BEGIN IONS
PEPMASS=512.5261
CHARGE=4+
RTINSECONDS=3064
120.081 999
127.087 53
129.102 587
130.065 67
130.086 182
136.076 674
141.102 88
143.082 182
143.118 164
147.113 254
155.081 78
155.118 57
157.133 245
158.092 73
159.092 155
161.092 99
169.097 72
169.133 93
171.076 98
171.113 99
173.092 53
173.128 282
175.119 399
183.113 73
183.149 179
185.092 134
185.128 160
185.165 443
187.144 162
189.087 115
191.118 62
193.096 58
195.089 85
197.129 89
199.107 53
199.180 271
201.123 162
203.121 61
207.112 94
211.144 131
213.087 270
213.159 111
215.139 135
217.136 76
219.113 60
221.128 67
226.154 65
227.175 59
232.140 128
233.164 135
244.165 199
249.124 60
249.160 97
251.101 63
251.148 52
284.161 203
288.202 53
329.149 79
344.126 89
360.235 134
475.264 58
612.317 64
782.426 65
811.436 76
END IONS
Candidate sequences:
1. STIIPDMVGHTIAVHDGRK: fairly confident, 90%
Modifications: none
Theoretical neutral mass: 2046.0680 Da
Precursor mass error: +3.5 ppm
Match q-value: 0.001
What each peak is:
129.102: y1-H2O+
130.086: y1-NH3+
147.113: y1+
159.092: y4+++
161.092: a2+
171.076: b2-H2O+
189.087: b2+
284.161: b3-H2O+
360.235: y3+
475.264: y4+
612.317: y5+
782.426: y7+

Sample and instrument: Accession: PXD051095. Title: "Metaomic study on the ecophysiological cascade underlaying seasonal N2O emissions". The sample: organism: wastewater treatment plant microbial community; extract: total protein, tryptic peptides. The digesting enzyme was trypsin. Fragmentation by HCD; spectra measured on Q Exactive Plus.